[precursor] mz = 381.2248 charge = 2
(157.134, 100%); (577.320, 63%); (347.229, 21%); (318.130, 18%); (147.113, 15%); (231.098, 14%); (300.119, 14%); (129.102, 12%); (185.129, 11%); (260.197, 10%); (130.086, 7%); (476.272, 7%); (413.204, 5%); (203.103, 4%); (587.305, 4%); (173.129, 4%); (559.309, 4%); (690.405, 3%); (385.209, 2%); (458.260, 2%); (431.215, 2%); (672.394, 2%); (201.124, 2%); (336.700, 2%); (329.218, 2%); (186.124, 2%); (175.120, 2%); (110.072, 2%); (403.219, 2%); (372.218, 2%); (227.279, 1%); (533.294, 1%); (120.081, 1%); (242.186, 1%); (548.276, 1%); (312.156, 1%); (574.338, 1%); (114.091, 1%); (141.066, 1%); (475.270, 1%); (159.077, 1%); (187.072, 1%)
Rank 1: AITESLK (confidence 99%)
Modified residues: none
Chemical formula: C33H60N8O12
Monoisotopic mass: 760.4331 Da
Bond coverage: 6 of 6
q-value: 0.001
Precursor neutral mass: 760.435 Da
Termini: one end was not made by the enzyme
Peak labels:
129.10 y1-18
130.09 y1-17
147.11 y1
157.13 a2
173.13 internal SL-28
185.13 b2
201.12 internal SL
203.10 internal TE-28
231.10 internal TE
242.19 y2-18
260.20 y2
300.12 internal TES-18
318.13 internal TES
329.22 y3-18
336.70 y6-18^2
347.23 y3
372.22 precursor-18^2
431.22 internal ITES
458.26 y4-18
476.27 y4
559.31 y5-18
577.32 y5
672.39 y6-18
690.41 y6

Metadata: The digesting enzyme was trypsin. Which fragmentation method? HCD.